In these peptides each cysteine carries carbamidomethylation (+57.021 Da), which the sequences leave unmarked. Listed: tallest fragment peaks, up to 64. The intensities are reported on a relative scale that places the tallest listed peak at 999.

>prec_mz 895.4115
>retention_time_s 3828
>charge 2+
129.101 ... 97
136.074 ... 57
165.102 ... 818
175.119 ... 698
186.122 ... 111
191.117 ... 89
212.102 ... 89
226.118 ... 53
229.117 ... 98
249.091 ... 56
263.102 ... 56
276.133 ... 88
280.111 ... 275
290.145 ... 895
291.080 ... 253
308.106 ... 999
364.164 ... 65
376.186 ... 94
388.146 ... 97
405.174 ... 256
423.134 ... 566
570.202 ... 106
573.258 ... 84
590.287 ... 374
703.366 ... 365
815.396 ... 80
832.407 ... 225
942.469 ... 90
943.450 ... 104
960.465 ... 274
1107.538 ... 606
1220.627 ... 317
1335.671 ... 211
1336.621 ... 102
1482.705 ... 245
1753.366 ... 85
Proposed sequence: FCFDLFQEIGKDDR (confident)
Formula: C80H116N20O25S
Calculated mass: 1788.8141 Da
Precursor error: -3.2 ppm
Species: Homo sapiens
Precursor neutral mass: 1788.808 Da
Residues the ladder does not order: F1-C2, G10-K11
Fragment matches: y1+ (175.119) | y2+ (290.145) | y3+ (405.174) | y5+ (590.287) | y6+ (703.366) | y7+ (832.407) | y8+ (960.465) | y9+ (1107.538) | y10+ (1220.627) | y11+ (1335.671) | y12+ (1482.705) | b2+ (308.106) | b4+ (570.202) | y3-NH3+ (388.146) | y5-NH3+ (573.258) | y7-NH3+ (815.396) | y8-H2O+ (942.469) | y8-NH3+ (943.450) | a2+ (280.111) | int GK (186.122) | int DL (229.117) | int FD (263.102) | int FQ (276.133) | int FDL (376.186) | int CFD (423.134)

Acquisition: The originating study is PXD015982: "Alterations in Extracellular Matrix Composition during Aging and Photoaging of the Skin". The biological material was derived from Homo sapiens. Recorded for this sample: material: skin, inner arm (sun-protected). The digestion used trypsin. What were the spectra measured on? LTQ Orbitrap Velos.